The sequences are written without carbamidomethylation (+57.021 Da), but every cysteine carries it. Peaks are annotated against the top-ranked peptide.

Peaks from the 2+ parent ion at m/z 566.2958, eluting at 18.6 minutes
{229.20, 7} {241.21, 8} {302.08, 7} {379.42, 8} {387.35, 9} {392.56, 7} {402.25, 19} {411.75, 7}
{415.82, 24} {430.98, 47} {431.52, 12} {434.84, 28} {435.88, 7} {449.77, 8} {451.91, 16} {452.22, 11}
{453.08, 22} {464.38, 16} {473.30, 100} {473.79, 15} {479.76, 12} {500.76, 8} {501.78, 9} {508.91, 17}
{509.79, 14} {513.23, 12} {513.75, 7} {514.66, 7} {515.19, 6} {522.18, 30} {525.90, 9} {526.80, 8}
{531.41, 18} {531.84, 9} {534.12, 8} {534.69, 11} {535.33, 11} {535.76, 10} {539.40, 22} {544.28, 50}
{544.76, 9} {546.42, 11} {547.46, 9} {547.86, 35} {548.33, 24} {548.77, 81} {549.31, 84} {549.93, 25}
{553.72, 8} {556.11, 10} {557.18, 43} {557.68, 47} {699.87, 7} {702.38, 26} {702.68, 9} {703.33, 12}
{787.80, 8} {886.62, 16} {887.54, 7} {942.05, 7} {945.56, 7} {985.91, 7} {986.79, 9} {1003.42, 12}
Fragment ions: 402.25 -> y4 | 539.40 -> y5 +H | 702.38 -> y6 +Y | 415.82 -> y7^2 +K | 945.56 -> y8 +D | 473.30 -> y8^2 | 302.08 -> b3 +ADD | 229.20 -> y2-NH3 | 557.68 -> p-H2O^2
Best hit: ADDKYHGVVK
Conf.: 99%
Modifications: none | Chemical formula: C50H78N14O16 | Share of listed intensity explained: 22% | Backbone bonds with an ion: 5 of 9 | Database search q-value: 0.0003 | Neutral mass: 1130.577 Da | Residues the ladder does not order: A1-D2, G7-K10

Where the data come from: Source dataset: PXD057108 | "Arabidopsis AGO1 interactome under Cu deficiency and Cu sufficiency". Organism of origin: Arabidopsis thaliana. enzyme=trypsin. Fragmentation was carried out by CID, with Orbitrap Fusion as the instrument. MS2 resolution: low (0.5 m/z tolerance).